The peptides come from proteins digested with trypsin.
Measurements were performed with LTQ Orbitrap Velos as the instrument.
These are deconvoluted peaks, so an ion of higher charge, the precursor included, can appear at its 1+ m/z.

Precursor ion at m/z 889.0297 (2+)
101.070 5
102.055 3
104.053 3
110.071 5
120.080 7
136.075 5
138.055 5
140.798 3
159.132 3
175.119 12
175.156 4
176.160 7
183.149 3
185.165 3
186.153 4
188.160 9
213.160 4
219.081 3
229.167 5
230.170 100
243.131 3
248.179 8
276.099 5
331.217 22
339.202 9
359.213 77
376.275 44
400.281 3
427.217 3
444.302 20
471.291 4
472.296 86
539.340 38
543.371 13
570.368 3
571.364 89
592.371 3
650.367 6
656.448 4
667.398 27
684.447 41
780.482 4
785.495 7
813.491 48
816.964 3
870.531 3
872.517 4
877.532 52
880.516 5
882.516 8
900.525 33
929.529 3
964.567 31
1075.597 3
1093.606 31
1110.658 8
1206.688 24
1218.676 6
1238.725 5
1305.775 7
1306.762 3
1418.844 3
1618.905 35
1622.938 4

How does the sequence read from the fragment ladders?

Given a precursor m/z of 889.0297 and a charge of 2+, the neutral mass equals 1776.045 Da.

The y-ion series, read from the C-terminus, with a start of 19.018 (water plus a proton):
y1 376.275: +357.257 = K(+229.16)
y2 539.340: +163.065 = Y
y3 667.398: +128.058 = Q
y4 780.482: +113.084 = L/I
y5 877.532: +97.050 = P
y6 964.567: +87.035 = S
y7 1093.606: +129.039 = E
y8 1206.688: +113.082 = L/I
y10 1418.844: +212.156 = a gap consistent with L/I + V
What remains between the final y ion and the whole peptide (MH+)? 358.21 = E with the terminal +229.16

b ions, from the N-terminus, starting at a proton (1.007):
b1 359.213: +358.206 = E with the terminal +229.16
b2 472.296: +113.083 = L/I
b3 571.364: +99.068 = V
b4 684.447: +113.083 = L/I
b5 813.491: +129.044 = E
b6 900.525: +87.034 = S
b8 1110.658: +210.133 = a gap consistent with L/I + P
b9 1238.725: +128.067 = Q
From the final b ion to the full peptide (MH+, water subtracted): 520.32 = a gap consistent with K(+229.16) + Y

matched_peptide = [TMT6plex]-ELVIESPLQYK[TMT6plex]; calculated_mass = 1776.044 Da. Note that the steps do not separate L from I.

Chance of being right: 0.99
Explained peaks:
230.17: whole tag
571.36: b3
472.30: b2
359.21: b1
877.53: y5
813.49: b5
376.28: y1
684.45: b4
539.34: y2
900.53: b6
1093.61: y7
964.57: y6
667.40: y3
1206.69: y8
331.22: a1
444.30: a2
543.37: a3
339.20: internal-PLQ
1110.66: b8
882.52: b6-H2O
785.50: a5
650.37: y3-NH3
101.07: immonium Q
136.08: immonium Y
880.52: p-NH3^2+
1238.73: b9
780.48: y4
213.16: internal-LV
1418.84: y10
1075.60: y7-H2O
102.06: immonium E
185.17: internal-LV-CO
427.22: internal-IESP